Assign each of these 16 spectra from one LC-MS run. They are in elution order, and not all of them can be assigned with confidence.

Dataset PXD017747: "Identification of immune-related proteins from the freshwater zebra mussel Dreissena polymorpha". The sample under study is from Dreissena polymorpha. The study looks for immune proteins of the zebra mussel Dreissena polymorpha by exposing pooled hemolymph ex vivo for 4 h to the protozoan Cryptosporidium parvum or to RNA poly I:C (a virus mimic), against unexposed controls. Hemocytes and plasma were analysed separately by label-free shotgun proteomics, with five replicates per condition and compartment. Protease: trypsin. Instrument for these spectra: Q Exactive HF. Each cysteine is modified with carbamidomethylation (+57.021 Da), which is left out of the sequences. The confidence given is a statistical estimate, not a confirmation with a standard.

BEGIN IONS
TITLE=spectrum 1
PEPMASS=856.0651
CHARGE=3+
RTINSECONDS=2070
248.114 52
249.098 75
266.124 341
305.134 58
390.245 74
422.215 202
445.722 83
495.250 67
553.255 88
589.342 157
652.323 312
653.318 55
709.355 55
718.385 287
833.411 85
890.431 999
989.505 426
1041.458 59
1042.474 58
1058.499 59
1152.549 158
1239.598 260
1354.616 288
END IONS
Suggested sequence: HQGVMVGMGLKDCYVGDEAQSKR picked at isotope +1
Probability correct: 90%
Neutral mass: 2565.173 Da (M+1 peak)
Order taken from the database: H1-Q2, G3-V4, G7-C13, A19-Q20, S21-R23
Fragment annotation: 390.245 -> y3 | 589.342 -> y5 | 718.385 -> y6 | 833.411 -> y7 | 890.431 -> y8 | 445.722 -> y8^2 | 989.505 -> y9 | 495.250 -> y9^2 | 1152.549 -> y10 | 266.124 -> b2 | 422.215 -> b4 | 553.255 -> b5 | 652.323 -> b6 | 248.114 -> b2-H2O | 249.098 -> b2-NH3 | 305.134 -> b3-H2O

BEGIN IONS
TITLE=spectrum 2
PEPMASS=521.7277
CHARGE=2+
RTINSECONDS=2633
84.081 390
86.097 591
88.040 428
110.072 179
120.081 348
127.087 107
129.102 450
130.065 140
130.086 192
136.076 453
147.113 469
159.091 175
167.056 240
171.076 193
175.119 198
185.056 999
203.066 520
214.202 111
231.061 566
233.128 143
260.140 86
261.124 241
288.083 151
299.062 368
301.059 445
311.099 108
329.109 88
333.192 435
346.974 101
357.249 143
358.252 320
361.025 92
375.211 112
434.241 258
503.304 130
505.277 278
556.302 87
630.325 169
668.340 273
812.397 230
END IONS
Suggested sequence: DDGSYATWK
Probability correct: 75%
Neutral mass: 1041.441 Da
Fragment annotation: 147.113 -> y1 | 333.192 -> y2 | 434.241 -> y3 | 505.277 -> y4 | 668.340 -> y5 | 812.397 -> y7 | 231.061 -> b2 | 288.083 -> b3 | 129.102 -> y1-H2O | 130.086 -> y1-NH3 | 88.040 -> a1 | 203.066 -> a2 | 84.081 -> imm(K-NH3) | 136.076 -> imm(Y) | 159.091 -> imm(W)

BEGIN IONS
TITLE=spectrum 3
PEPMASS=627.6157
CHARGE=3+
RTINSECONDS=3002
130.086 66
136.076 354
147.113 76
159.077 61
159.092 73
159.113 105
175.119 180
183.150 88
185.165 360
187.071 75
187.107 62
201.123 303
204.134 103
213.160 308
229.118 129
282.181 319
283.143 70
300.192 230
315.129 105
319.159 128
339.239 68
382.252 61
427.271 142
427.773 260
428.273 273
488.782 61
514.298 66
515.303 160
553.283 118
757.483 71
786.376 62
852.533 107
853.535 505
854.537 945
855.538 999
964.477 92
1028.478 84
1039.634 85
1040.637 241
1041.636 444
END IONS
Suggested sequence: VEGEQFYFAM[Oxidation]ESKN[Deamidated]GK
Probability correct: 60%
Neutral mass: 1879.825 Da
Fragment annotation: 147.113 -> y1 | 204.134 -> y2 | 319.159 -> y3 | 1028.478 -> y9 | 229.118 -> b2 | 130.086 -> y1-NH3 | 187.107 -> y2-NH3 | 964.477 -> y9-CH4SO | 201.123 -> a2 | 136.076 -> imm(Y)

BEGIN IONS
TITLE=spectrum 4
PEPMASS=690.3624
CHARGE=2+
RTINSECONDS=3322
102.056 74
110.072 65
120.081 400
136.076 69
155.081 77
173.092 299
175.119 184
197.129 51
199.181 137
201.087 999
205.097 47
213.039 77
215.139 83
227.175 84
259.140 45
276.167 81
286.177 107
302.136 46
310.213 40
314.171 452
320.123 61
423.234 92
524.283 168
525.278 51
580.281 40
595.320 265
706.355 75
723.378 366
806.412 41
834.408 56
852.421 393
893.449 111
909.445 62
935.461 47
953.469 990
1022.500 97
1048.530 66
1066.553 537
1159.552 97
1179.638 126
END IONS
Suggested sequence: AEILTEQATFTR
Probability correct: 75%
Neutral mass: 1378.710 Da
Fragment annotation: 175.119 -> y1 | 276.167 -> y2 | 423.234 -> y3 | 524.283 -> y4 | 595.320 -> y5 | 723.378 -> y6 | 852.421 -> y7 | 953.469 -> y8 | 1066.553 -> y9 | 1179.638 -> y10 | 201.087 -> b2 | 314.171 -> b3 | 259.140 -> y2-NH3 | 706.355 -> y6-NH3 | 834.408 -> y7-H2O | 935.461 -> y8-H2O | 173.092 -> a2 | 286.177 -> a3 | 197.129 -> internal-LT-H2O | 199.181 -> internal-IL-CO | 215.139 -> internal-LT | 227.175 -> internal-IL | 102.056 -> imm(E) | 120.081 -> imm(F)

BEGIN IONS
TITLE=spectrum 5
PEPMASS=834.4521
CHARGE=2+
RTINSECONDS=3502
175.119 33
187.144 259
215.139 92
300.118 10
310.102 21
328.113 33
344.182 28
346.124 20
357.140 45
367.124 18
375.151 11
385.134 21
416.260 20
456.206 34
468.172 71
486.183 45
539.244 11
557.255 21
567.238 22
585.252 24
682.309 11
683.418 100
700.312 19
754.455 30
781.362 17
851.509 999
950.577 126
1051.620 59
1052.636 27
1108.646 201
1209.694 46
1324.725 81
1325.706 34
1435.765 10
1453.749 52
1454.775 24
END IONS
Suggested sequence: TIEN[Deamidated]TGTVPAPAVQIR
Probability correct: 99%
Organism: Dreissena polymorpha
Neutral mass: 1666.890 Da
Order taken from the database: T1-I2, P11-V13, Q14-I15
Fragment annotation: 175.119 -> y1 | 416.260 -> y3 | 683.418 -> y6 | 754.455 -> y7 | 851.509 -> y8 | 950.577 -> y9 | 1051.620 -> y10 | 1108.646 -> y11 | 1209.694 -> y12 | 1324.725 -> y13 | 215.139 -> b2 | 344.182 -> b3 | 700.312 -> b7-H2O | 187.144 -> a2 | 328.113 -> internal-EN[Deamidated]T-H2O | 346.124 -> internal-EN[Deamidated]T | 375.151 -> internal-N[Deamidated]TGT

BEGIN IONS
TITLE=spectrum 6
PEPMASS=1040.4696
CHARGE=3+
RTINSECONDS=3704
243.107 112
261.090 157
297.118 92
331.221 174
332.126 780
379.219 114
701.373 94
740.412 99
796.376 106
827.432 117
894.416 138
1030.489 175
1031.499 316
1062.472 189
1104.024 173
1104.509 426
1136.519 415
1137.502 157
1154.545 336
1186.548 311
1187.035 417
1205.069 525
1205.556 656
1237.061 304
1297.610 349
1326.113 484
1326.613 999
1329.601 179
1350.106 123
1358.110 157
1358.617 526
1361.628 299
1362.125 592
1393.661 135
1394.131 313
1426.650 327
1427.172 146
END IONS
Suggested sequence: AMEAGGQTTFCLQMENM[Oxidation]ASQASPSIERR picked at isotope +2
Probability correct: 75%
Lower-ranked matches: AMEAGGQTTFCLQM[Oxidation]ENMASQASPSIERR picked at isotope +2 (10%)
Same sequence; the site is what is uncertain.
Organism: Dreissena polymorpha
Neutral mass: 3118.387 Da (M+2 peak)
Fragment annotation (top candidate): 331.221 -> y2 | 379.219 -> y6^2 | 796.376 -> y14^2 | 1062.472 -> y18^2 | 1186.548 -> y20^2 | 1237.061 -> y21^2 | 1329.601 -> y23^2 | 1358.110 -> y24^2 | 332.126 -> b3 | 740.412 -> y6-NH3 | 827.432 -> y7-NH3 | 1030.489 -> y18-CH4SO^2 | 1154.545 -> y20-CH4SO^2 | 1205.069 -> y21-CH4SO^2 | 1297.610 -> y23-CH4SO^2 | 1326.113 -> y24-CH4SO^2 | 243.107 -> internal-GGQ | 1326.613 -> y24-CH4SO^2 iso1 | 1358.617 -> y24^2 iso1

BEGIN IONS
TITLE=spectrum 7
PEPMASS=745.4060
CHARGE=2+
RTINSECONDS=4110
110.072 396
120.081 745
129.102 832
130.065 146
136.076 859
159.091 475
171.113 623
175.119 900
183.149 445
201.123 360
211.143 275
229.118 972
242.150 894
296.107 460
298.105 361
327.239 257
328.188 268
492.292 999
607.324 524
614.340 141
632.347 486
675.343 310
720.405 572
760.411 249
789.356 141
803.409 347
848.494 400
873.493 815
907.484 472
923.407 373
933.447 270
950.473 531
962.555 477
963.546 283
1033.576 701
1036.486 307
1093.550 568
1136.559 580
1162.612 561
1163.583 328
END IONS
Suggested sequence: LDVEANKLDGLFR
Probability correct: 75%
Neutral mass: 1488.797 Da
Fragment annotation: 175.119 -> y1 | 492.292 -> y4 | 607.324 -> y5 | 720.405 -> y6 | 848.494 -> y7 | 962.555 -> y8 | 1033.576 -> y9 | 1162.612 -> y10 | 229.118 -> b2 | 328.188 -> b3 | 201.123 -> a2 | 120.081 -> imm(F)

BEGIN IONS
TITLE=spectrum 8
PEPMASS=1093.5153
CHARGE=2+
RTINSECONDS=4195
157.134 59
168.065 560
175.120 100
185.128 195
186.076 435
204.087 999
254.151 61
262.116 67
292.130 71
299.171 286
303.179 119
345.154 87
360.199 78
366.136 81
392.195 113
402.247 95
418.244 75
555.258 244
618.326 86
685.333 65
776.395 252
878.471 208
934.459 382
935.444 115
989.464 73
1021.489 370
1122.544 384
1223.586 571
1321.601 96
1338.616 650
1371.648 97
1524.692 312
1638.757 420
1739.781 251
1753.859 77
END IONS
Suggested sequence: ALNFTNWDTTSGTGTSEVGAR picked at isotope +1
Probability correct: 99%
Organism: Dreissena polymorpha
Neutral mass: 2185.016 Da (M+1 peak)
Order taken from the database: A1-L2, G12-T13, G14-T15, S16-E17, G19-A20
Fragment annotation: 175.120 -> y1 | 303.179 -> y3 | 402.247 -> y4 | 618.326 -> y6 | 776.395 -> y8 | 934.459 -> y10 | 1021.489 -> y11 | 1122.544 -> y12 | 1223.586 -> y13 | 1338.616 -> y14 | 1524.692 -> y15 | 1638.757 -> y16 | 1739.781 -> y17 | 185.128 -> b2 | 299.171 -> b3 | 1321.601 -> y14-NH3 | 157.134 -> a2

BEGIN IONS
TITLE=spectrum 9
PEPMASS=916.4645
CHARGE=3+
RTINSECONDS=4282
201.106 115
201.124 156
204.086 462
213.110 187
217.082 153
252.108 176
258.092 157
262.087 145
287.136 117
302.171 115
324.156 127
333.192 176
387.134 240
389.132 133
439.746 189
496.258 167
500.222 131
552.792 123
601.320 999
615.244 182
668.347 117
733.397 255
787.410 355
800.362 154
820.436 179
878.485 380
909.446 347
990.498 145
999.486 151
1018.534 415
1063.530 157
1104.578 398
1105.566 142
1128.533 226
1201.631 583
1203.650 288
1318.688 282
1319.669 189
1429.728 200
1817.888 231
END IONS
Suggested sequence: ISEGQTVTLPCEIDGKPTPNIYWK picked at isotope +1
Probability correct: 90%
Organism: Dreissena polymorpha
Neutral mass: 2746.372 Da (M+1 peak)
Order taken from the database: I1-S2, E3-L9, P10-I13, G15-K16, P17-T18, P19-I21, W23-K24
Fragment annotation: 333.192 -> y2 | 496.258 -> y3 | 820.436 -> y6 | 1018.534 -> y8 | 1203.650 -> y10 | 1318.688 -> y11 | 1817.888 -> y15 | 909.446 -> y15^2 | 201.124 -> b2 | 302.171 -> a3 | 287.136 -> internal-GQT | 387.134 -> internal-PCE | 615.244 -> internal-PCEID

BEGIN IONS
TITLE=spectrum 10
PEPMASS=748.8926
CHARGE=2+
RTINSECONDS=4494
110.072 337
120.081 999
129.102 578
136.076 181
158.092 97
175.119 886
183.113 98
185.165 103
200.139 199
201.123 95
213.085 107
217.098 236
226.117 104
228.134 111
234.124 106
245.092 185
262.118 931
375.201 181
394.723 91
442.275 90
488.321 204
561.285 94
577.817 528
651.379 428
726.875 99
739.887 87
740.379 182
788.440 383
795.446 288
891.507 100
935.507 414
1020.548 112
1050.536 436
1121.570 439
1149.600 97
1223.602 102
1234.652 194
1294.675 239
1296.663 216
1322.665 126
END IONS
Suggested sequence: FNLADFHYTVLR picked at isotope +1
Probability correct: 99%
Neutral mass: 1495.771 Da (M+1 peak)
Order taken from the database: F1-N2, T9-L11
Fragment annotation: 175.119 -> y1 | 488.321 -> y4 | 651.379 -> y5 | 788.440 -> y6 | 394.723 -> y6^2 | 935.507 -> y7 | 1050.536 -> y8 | 1121.570 -> y9 | 561.285 -> y9^2 | 1234.652 -> y10 | 262.118 -> b2 | 375.201 -> b3 | 158.092 -> y1-NH3 | 245.092 -> b2-NH3 | 234.124 -> a2 | 183.113 -> internal-TV-H2O | 200.139 -> internal-NL-CO | 201.123 -> internal-TV | 228.134 -> internal-NL | 110.072 -> imm(H) | 120.081 -> imm(F) | 136.076 -> imm(Y)

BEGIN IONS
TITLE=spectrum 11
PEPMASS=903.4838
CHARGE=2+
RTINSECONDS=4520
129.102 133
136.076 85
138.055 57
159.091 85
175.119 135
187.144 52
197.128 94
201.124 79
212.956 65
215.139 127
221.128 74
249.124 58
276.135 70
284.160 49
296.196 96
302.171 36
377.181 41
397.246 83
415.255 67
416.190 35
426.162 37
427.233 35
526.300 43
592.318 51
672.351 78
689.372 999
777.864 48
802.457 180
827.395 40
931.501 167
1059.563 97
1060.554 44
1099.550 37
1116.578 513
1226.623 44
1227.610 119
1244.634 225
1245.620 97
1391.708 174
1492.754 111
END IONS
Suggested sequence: LTVTFQGQEIPGGGFVR
Probability correct: 75%
Neutral mass: 1804.953 Da
Fragment annotation: 175.119 -> y1 | 592.318 -> y6 | 689.372 -> y7 | 802.457 -> y8 | 931.501 -> y9 | 1059.563 -> y10 | 1116.578 -> y11 | 1244.634 -> y12 | 1391.708 -> y13 | 1492.754 -> y14 | 215.139 -> b2 | 415.255 -> b4 | 672.351 -> y7-NH3 | 1099.550 -> y11-NH3 | 1226.623 -> y12-H2O | 1227.610 -> y12-NH3 | 197.128 -> b2-H2O | 296.196 -> b3-H2O | 397.246 -> b4-H2O | 187.144 -> a2 | 201.124 -> internal-TV | 221.128 -> internal-TF-CO | 249.124 -> internal-TF | 276.135 -> internal-FQ | 284.160 -> internal-TVT-H2O | 302.171 -> internal-TVT | 377.181 -> internal-TFQ | 416.190 -> internal-PGGGF

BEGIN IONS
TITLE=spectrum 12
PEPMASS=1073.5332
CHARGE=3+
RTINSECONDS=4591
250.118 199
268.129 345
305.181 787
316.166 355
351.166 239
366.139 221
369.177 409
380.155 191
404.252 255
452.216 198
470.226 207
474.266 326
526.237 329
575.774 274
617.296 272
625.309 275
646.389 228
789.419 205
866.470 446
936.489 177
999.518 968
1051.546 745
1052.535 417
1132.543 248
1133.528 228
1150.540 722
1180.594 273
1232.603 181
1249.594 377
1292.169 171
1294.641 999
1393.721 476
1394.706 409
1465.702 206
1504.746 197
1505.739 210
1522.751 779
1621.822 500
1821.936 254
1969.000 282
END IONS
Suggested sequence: TPATTFTSGN[Deamidated]GVVFSQVEVNEGQGYNKVTGK picked at isotope +1
Probability correct: 55%
Lower-ranked matches: TPATTFTSGNGVVFSQVEVNEGQGYNKVTGK picked at isotope +2 (30%)
The 1 Da shift has two readings: isotope or deamidation.
Organism: Dreissena polymorpha
Neutral mass: 3217.578 Da (M+1 peak)
Fragment annotation (top candidate): 305.181 -> y3 | 404.252 -> y4 | 646.389 -> y6 | 866.470 -> y8 | 1051.546 -> y10 | 1180.594 -> y11 | 1294.641 -> y12 | 1393.721 -> y13 | 1522.751 -> y14 | 1621.822 -> y15 | 1249.594 -> y24^2 | 1504.746 -> y14-H2O | 1505.739 -> y14-NH3 | 1465.702 -> y28-H2O^2

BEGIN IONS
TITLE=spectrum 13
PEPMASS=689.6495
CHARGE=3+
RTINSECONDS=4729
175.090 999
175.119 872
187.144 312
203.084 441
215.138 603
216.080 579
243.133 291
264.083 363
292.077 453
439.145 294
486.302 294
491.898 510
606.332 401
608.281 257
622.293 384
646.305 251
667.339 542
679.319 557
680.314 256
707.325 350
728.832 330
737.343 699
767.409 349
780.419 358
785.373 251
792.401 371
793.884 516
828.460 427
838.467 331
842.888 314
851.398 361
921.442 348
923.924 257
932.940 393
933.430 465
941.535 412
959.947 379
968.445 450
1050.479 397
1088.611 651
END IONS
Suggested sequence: MAYDLPYQAQLEGVQFR + a calcium ion in place of two protons (+37.947 Da) (site open)
Probability correct: 40%
Neutral mass: 2065.927 Da
Fragment annotation: 175.119 -> y1 | 606.332 -> y5 | 737.343 -> y12^2 | 793.884 -> y13^2 | 851.398 -> y14^2 | 968.445 -> y16^2 | 203.084 -> b2 | 728.832 -> y12-NH3^2 | 785.373 -> y13-NH3^2 | 842.888 -> y14-NH3^2 | 923.924 -> y15-H2O^2 | 175.090 -> a2

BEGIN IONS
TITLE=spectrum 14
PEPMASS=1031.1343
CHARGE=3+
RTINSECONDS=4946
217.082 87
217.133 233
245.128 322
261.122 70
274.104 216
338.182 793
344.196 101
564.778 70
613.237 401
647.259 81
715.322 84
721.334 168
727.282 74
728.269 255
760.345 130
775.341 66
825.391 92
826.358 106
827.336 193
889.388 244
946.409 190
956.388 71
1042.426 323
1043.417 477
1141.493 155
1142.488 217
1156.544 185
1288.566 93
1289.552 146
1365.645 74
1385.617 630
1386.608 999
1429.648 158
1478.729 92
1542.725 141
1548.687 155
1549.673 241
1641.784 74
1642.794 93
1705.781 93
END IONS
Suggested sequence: TM[Oxidation]HGGFLEGPISEGIYPFVSEVN[Deamidated]CDYR
Probability correct: 95%
Organism: Dreissena polymorpha
Neutral mass: 3090.381 Da
Order taken from the database: T1-F6, P10-I11, S12-G14, C24-D25, Y26-R27
Fragment annotation: 338.182 -> y2 | 613.237 -> y4 | 728.269 -> y5 | 827.336 -> y6 | 956.388 -> y7 | 1043.417 -> y8 | 1142.488 -> y9 | 1289.552 -> y10 | 1386.608 -> y11 | 1549.673 -> y12 | 775.341 -> y12^2 | 647.259 -> b6 | 760.345 -> b7 | 889.388 -> b8 | 946.409 -> b9 | 1156.544 -> b11 | 1429.648 -> b14 | 715.322 -> b14^2 | 1542.725 -> b15 | 1705.781 -> b16 | 825.391 -> b8-CH4SO | 1365.645 -> b14-CH4SO | 1478.729 -> b15-CH4SO | 1641.784 -> b16-CH4SO | 217.082 -> internal-SE | 217.133 -> internal-PF-CO | 245.128 -> internal-PF | 261.122 -> internal-YP | 274.104 -> internal-SEG | 344.196 -> internal-PFV | 1642.794 -> b16-CH4SO iso1

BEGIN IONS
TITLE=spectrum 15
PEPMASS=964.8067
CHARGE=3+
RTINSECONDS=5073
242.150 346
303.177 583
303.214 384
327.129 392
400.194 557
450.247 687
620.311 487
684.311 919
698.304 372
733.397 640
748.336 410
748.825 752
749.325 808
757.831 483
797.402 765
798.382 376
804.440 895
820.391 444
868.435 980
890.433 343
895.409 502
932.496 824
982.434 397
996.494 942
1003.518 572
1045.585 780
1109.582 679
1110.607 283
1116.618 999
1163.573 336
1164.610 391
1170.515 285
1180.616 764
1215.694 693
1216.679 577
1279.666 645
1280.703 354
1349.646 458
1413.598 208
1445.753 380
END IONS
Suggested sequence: Q[Deamidated]RNSFGGFSSTQDTVVALQALSM[Oxidation]FGAR
Probability correct: 70%
Lower-ranked matches: QRN[Deamidated]SFGGFSSTQDTVVALQALSM[Oxidation]FGAR (25%)
Same sequence; the site is what is uncertain.
Organism: Dreissena polymorpha
Neutral mass: 2891.398 Da
Fragment annotation (top candidate): 303.177 -> y3 | 450.247 -> y4 | 684.311 -> y6 | 797.402 -> y7 | 868.435 -> y8 | 996.494 -> y9 | 1109.582 -> y10 | 1180.616 -> y11 | 1279.666 -> y12 | 400.194 -> b3 | 748.336 -> b7 | 895.409 -> b8 | 982.434 -> b9 | 1170.515 -> b11 | 1413.598 -> b13 | 757.831 -> b14^2 | 620.311 -> y6-CH4SO | 733.397 -> y7-CH4SO | 804.440 -> y8-CH4SO | 932.496 -> y9-CH4SO | 1045.585 -> y10-CH4SO | 1116.618 -> y11-CH4SO | 1163.573 -> y11-NH3 | 698.304 -> b13-H2O^2 | 748.825 -> b14-H2O^2 | 749.325 -> b14-NH3^2 | 242.150 -> internal-LQ

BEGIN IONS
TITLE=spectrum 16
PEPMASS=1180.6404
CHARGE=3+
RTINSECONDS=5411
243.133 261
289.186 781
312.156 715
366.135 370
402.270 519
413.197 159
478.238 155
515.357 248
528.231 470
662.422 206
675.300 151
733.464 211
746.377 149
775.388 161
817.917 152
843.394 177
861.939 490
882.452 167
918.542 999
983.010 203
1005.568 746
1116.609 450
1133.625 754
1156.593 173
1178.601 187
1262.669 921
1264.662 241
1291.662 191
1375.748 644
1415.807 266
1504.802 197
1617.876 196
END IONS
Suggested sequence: VVPVDTDFVGPHLLTTSAALEIEQSGQAFLLAAK picked at isotope +2
Probability correct: 90%
Organism: Dreissena polymorpha
Neutral mass: 3538.899 Da (M+2 peak)
Order taken from the database: V1-A19, G26-Q27, A32-K34
Fragment annotation: 289.186 -> y3 | 402.270 -> y4 | 515.357 -> y5 | 662.422 -> y6 | 733.464 -> y7 | 918.542 -> y9 | 1005.568 -> y10 | 1133.625 -> y11 | 1262.669 -> y12 | 1375.748 -> y13 | 1504.802 -> y14 | 1617.876 -> y15 | 1116.609 -> y11-NH3 | 243.133 -> internal-LE | 312.156 -> internal-PVD | 528.231 -> internal-PVDTD | 675.300 -> internal-PVDTDF